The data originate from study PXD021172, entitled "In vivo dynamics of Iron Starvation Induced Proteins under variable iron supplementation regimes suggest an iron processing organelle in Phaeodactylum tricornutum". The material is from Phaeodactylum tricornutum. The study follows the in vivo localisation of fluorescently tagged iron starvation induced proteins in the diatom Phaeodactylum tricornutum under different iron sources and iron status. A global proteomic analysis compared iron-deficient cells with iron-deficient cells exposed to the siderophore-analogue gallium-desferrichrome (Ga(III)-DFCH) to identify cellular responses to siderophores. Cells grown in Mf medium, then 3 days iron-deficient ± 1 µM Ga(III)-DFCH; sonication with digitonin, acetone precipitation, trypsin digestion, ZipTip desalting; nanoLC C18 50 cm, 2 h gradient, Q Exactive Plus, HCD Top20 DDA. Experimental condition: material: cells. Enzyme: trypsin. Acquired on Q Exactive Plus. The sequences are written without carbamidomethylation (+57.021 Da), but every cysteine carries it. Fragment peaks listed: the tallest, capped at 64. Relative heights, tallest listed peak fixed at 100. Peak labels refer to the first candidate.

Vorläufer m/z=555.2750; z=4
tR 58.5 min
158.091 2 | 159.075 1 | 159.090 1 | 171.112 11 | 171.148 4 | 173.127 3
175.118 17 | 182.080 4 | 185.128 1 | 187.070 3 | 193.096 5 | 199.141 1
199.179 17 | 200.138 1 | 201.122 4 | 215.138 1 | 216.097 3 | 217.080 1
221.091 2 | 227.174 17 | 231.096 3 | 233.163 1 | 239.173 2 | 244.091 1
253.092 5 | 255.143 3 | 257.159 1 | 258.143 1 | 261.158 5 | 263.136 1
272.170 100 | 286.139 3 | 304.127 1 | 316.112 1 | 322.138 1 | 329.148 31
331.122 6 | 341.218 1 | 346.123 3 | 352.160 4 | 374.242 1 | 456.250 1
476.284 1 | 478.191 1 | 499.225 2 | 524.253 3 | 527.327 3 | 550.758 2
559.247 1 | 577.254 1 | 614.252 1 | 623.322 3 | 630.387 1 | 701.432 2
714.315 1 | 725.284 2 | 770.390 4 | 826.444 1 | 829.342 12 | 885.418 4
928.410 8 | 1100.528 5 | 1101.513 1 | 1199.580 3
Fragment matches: [(158.091, "y1-NH3+"), (159.075, "internal DA-CO"), (171.112, "b2+"), (171.148, "internal VV-CO"), (175.118, "y1+"), (187.070, "internal DA"), (193.096, "internal GY-CO"), (199.141, "internal VV"), (199.179, "internal IL-CO"), (216.097, "internal SQ"), (221.091, "internal GY"), (227.174, "internal IL"), (231.096, "internal TE"), (244.091, "internal QD"), (253.092, "internal HD"), (255.143, "y2-NH3+"), (272.170, "y2+"), (286.139, "internal DAV"), (304.127, "internal GYT-H2O"), (316.112, "internal EDA"), (322.138, "internal GYT"), (331.122, "internal SQD"), (341.218, "b4+"), (346.123, "internal TED"), (352.160, "internal VHD"), (478.191, "internal SQDF"), (499.225, "internal DFVH"), (524.253, "y4+"), (550.758, "y9++"), (623.322, "y5+"), (770.390, "y6+"), (885.418, "y7+"), (1199.580, "y10+")]
Assignment: GILGYTEDAVVSQDFVHDPR (0.99)
Mods: none | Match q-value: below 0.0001 | Taxon: Phaeodactylum tricornutum